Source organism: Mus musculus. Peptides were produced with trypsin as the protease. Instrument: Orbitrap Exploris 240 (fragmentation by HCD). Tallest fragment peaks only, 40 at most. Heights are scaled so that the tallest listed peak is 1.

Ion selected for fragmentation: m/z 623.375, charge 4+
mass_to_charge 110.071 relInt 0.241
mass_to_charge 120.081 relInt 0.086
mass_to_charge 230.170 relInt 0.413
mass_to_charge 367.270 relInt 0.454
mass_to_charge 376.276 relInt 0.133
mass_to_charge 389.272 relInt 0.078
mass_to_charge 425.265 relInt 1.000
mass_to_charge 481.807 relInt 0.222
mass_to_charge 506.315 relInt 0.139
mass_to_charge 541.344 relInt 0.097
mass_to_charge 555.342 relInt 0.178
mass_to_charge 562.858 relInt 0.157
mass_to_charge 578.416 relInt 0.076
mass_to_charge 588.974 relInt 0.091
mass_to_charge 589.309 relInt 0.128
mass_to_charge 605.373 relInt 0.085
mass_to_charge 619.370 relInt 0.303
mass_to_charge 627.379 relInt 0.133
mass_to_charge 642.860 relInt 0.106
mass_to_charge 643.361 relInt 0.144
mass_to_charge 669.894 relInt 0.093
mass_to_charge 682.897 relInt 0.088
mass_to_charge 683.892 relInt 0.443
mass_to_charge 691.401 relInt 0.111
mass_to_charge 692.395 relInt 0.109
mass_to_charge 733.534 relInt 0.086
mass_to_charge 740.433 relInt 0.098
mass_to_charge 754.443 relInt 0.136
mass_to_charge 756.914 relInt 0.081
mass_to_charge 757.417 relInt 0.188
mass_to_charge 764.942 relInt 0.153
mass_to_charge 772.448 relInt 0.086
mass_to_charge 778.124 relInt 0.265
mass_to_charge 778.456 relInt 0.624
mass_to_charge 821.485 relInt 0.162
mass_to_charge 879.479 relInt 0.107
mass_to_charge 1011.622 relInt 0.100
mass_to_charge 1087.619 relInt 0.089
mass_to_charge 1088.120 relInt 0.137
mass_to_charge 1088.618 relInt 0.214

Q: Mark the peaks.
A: 376.276 y1, 733.534 y2, 367.270 y2(2+), 1011.622 y4, 506.315 y4(2+), 562.858 y5(2+), 627.379 y6(2+), 764.942 y8(2+), 821.485 y9(2+), 425.265 b3(2+), 481.807 b4(2+), 555.342 b5(2+), 619.370 b6(2+), 683.892 b7(2+), 740.433 b8(2+), 879.479 b10(2+), 682.897 y7-17(2+), 120.081 imm F, 230.170 tag ion

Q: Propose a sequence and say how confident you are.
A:
1. [TMT6plex]-FK[TMT6plex]DIFQEIYDK[TMT6plex]K[TMT6plex] (prob. 99%)

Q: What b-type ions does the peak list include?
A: b3, b4, b5, b6, b7, b8 and b10.